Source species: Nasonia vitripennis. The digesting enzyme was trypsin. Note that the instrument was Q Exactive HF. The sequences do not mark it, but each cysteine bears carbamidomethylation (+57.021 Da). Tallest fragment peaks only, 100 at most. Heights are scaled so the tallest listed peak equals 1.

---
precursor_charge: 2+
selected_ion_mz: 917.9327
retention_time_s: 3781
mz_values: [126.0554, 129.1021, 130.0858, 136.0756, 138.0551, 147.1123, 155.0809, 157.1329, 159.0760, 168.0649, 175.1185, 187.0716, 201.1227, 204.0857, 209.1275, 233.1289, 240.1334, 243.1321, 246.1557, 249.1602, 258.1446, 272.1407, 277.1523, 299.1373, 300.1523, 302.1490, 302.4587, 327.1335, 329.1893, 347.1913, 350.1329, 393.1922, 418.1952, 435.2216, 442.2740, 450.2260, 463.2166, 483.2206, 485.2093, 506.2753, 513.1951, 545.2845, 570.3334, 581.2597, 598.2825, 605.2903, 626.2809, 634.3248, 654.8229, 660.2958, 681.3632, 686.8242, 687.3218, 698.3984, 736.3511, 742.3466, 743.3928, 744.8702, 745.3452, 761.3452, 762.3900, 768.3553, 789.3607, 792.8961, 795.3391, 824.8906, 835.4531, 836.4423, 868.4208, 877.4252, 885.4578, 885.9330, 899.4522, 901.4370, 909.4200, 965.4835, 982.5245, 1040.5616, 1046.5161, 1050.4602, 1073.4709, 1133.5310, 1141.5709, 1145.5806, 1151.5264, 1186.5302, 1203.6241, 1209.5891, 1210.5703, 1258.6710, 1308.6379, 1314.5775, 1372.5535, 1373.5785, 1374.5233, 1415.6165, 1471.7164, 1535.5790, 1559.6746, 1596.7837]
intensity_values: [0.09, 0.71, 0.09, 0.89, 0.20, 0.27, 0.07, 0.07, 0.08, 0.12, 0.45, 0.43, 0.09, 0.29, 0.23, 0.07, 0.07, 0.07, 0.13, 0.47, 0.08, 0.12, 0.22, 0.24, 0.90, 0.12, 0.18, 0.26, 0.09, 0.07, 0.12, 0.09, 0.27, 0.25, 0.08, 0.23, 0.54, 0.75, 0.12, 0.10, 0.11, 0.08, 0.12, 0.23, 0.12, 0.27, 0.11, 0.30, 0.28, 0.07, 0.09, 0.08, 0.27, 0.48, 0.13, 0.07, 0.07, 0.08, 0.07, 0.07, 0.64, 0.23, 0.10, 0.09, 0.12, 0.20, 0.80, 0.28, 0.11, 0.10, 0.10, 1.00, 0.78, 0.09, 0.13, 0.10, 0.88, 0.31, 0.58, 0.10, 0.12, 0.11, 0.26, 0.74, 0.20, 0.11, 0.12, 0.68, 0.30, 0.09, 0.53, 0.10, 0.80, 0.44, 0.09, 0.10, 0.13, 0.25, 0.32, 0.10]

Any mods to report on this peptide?
Yes. On the peptide: oxidation on M12.

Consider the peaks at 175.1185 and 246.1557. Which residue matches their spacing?
It works out to 71.0372, which fits alanine (A) (residue mass 71.0371).

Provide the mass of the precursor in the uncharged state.
With 1.00728 as the proton mass, (m/z − 1.00728) × 2 = 1833.851 Da.

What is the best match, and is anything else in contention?
GELYYYFHQQLM[Oxidation]AR (0.99)

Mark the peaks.
imm Y (136.0756), a2 (159.0760), y1 (175.1185), b2 (187.0716), y2 (246.1557), b3 (300.1523), y3-CH4SO (329.1893), y3 (393.1922), a4 (435.2216), y4-CH4SO (442.2740), y7^2 (450.2260), b4 (463.2166), y4 (506.2753), y5-CH4SO (570.3334), a5 (598.2825), y9^2 (605.2903), b5 (626.2809), y5 (634.3248), y10-CH4SO^2 (654.8229), y10^2 (686.8242), y6 (762.3900), y11^2 (768.3553), y12-CH4SO^2 (792.8961), y12^2 (824.8906), y7-CH4SO (835.4531), precursor-CH4SO^2 (885.9330), y7 (899.4522), precursor-NH3^2 (909.4200), y8-CH4SO (982.5245), y8 (1046.5161), b8 (1073.4709), y9-CH4SO (1145.5806), y9 (1209.5891), y10-CH4SO (1308.6379), y11-CH4SO (1471.7164)